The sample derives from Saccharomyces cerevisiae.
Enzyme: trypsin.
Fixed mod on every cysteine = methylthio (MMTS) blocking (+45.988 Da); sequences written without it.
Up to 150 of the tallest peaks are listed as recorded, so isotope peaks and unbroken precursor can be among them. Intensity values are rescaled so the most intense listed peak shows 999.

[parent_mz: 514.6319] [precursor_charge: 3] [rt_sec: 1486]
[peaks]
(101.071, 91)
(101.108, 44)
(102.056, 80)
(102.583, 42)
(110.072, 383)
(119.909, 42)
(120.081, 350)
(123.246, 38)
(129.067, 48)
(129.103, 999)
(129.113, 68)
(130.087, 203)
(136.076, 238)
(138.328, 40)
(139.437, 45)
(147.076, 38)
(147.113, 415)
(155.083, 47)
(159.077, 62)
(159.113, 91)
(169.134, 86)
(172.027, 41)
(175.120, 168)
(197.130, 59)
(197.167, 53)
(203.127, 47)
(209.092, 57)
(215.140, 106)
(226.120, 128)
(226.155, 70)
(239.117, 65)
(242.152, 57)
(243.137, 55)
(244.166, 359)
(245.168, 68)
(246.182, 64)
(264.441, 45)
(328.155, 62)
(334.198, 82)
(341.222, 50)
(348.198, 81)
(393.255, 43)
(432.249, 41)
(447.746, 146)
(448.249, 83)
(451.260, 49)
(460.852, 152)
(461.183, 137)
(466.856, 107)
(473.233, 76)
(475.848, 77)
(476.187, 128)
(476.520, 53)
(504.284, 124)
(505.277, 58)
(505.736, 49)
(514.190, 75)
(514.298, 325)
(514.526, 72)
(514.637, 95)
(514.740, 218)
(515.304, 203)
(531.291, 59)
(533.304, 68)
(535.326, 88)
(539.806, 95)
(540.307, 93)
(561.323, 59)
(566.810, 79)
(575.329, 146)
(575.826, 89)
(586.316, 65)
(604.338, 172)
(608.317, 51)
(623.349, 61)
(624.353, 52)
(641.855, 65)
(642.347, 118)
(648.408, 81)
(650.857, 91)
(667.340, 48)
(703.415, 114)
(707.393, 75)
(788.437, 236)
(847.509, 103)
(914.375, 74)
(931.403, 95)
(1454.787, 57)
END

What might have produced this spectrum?
KIQTSHAQIAAFVK
Match confidence: confident, 99%

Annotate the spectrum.
101.071  imm(Q)
101.108  a(1)
110.072  imm(H)
120.081  imm(F)
129.103  y(1)-H2O
130.087  y(1)-NH3
147.113  y(1)
197.130  y(3)++
246.182  y(2)
348.198  b(6)++
393.255  y(3)
447.746  b(8)++
448.249  b(8)++ isotope
504.284  b(9)++
514.637  prec+++
531.291  b(10)-NH3++
535.326  y(5)
539.806  b(10)++
540.307  b(10)++ isotope
566.810  b(11)-NH3++
575.329  b(11)++
575.826  b(11)++ isotope
641.855  y(12)-H2O++
642.347  y(12)-NH3++
648.408  y(6)
650.857  y(12)++
707.393  y(13)++
847.509  y(8)

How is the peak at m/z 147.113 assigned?
m/z 147.113: y(1), the last residue (K), charge 1+.

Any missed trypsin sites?
Yes, 1; the enzyme did not cut after K1.